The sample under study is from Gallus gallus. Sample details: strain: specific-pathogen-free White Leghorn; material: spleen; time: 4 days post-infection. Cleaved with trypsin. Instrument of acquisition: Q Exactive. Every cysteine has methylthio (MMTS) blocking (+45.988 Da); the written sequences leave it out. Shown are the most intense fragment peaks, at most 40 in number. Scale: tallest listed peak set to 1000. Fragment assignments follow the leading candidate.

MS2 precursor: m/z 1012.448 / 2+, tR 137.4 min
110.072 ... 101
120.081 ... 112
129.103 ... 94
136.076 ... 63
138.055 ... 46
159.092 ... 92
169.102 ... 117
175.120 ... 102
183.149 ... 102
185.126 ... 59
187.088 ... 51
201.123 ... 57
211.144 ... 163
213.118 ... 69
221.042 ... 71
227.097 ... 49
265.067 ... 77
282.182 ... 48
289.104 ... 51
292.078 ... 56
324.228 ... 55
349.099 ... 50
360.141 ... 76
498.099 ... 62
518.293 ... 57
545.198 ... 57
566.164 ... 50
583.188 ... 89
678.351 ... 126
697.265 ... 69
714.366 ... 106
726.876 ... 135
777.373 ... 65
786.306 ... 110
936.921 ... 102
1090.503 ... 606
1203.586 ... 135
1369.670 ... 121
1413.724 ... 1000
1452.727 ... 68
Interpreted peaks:
- 175.120: y1 +R
- 518.293: y4 +ETI
- 777.373: y7 +GSD
- 1090.503: y10 +PSE
- 1203.586: y11 +L
- 1413.724: y13 +PI
- 221.042: b2 +CA
- 292.078: b3 +A
- 498.099: b5 +CG
- 183.149: internal-LP-28
- 211.144: internal-LP
- 324.228: internal-LPI
- 349.099: internal-AACG
First choice: CAACGLPILPSEGSDETIR
Assignment confidence: 99%
PTMs: only the fixed ones; Theoretical neutral mass: 2022.8883 Da; Cleavages seen: 9 of 18; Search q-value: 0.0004; Taxon: Gallus gallus